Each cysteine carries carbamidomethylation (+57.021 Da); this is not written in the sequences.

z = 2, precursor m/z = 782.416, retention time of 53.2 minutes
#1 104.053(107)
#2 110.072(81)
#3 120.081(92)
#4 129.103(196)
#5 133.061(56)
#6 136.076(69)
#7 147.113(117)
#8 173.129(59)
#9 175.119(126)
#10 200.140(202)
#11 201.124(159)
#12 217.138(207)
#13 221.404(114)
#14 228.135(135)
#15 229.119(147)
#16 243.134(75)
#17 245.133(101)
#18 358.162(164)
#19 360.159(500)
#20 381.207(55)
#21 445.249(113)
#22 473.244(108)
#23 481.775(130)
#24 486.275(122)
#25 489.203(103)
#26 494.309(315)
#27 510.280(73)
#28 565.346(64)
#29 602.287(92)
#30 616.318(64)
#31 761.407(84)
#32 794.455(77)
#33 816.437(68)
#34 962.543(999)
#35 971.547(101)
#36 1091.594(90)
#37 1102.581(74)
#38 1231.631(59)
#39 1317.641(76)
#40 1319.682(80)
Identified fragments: 147.113 is y1 +K, 494.309 is y4 +PLH, 565.346 is y5 +A, 794.455 is y8 +SAA, 962.543 is y10 +PA, 481.775 is y10^2, 1091.594 is y11 +E, 245.133 is b2 +ML, 360.159 is b3 +D, 473.244 is b4 +L, 602.287 is b5 +E, 129.103 is y1-18, 217.138 is a2, 445.249 is a4, 201.124 is internal LD-28, 229.119 is internal LD, 243.134 is internal LE, 358.162 is internal DLE, 104.053 is M immonium, 110.072 is H immonium
Interpretation: MLDLEPASAAAPLHK, probability 0.99
Chemical formula: C69H114N18O21S
Calculated monoisotopic mass: 1562.8127 Da
Explained intensity: 68%
Backbone bonds with an ion: 8 of 14
Precursor neutral mass: 1562.817 Da

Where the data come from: The sample is from Homo sapiens. Sample details: material: kidney tissue; method: LC-MS/MS, Q Exactive HF. Fragmentation technique: HCD.